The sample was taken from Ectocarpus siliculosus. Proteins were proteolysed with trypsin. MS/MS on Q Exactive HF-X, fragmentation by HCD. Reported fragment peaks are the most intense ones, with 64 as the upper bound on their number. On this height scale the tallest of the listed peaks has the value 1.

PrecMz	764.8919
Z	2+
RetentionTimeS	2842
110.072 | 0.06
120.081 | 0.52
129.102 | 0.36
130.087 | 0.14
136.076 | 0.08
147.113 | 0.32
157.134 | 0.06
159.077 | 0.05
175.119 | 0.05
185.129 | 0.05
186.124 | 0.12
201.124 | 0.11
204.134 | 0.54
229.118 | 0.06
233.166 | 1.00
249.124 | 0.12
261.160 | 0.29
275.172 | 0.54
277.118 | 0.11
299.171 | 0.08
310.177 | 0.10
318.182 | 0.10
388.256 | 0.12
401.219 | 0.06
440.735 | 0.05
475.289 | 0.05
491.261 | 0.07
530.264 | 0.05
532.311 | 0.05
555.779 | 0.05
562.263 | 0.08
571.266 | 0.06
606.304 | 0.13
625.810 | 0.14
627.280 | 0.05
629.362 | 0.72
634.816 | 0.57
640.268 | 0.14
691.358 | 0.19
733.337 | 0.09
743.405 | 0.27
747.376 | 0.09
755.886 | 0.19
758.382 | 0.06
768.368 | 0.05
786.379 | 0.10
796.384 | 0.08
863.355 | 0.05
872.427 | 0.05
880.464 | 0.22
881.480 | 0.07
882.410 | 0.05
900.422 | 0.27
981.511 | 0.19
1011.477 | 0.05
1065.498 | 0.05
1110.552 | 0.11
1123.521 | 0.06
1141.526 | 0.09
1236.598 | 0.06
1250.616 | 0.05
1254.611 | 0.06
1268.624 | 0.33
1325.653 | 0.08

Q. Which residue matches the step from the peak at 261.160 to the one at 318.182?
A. The match is glycine (G): gap 57.022, residue mass 57.021.

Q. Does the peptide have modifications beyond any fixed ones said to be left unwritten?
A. Negative.

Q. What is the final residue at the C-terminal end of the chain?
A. Lysine, written K.

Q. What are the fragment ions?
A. 110.072 imm. H; 120.081 imm. F; 129.102 y1-H2O; 130.087 y1-NH3; 147.113 y1; 157.134 IA-CO internal; 159.077 GT internal; 185.129 IA internal; 186.124 y2-H2O; 201.124 SI internal; 204.134 y2; 233.166 a2; 261.160 b2; 275.172 y3; 318.182 b3; 388.256 y4; 401.219 b4-H2O; 440.735 y9 2+; 475.289 y5; 491.261 y10 2+; 530.264 b5-H2O; 532.311 y6; 555.779 y11 2+; 562.263 b11-H2O 2+; 571.266 b11 2+; 606.304 y12 2+; 625.810 y13-H2O 2+; 629.362 y7; 634.816 y13 2+; 691.358 y14 2+; 743.405 y8; 755.886 p-H2O 2+; 758.382 a7; 768.368 b7-H2O; 786.379 b7; 872.427 a8; 880.464 y9; 882.410 b8-H2O; 900.422 b8; 981.511 y10; 1110.552 y11; 1123.521 b11-H2O; 1141.526 b11; 1236.598 b12-H2O; 1250.616 y13-H2O; 1254.611 b12; 1268.624 y13; 1325.653 b13

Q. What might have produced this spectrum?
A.
* FIGTETHNPGSIAGK | 99%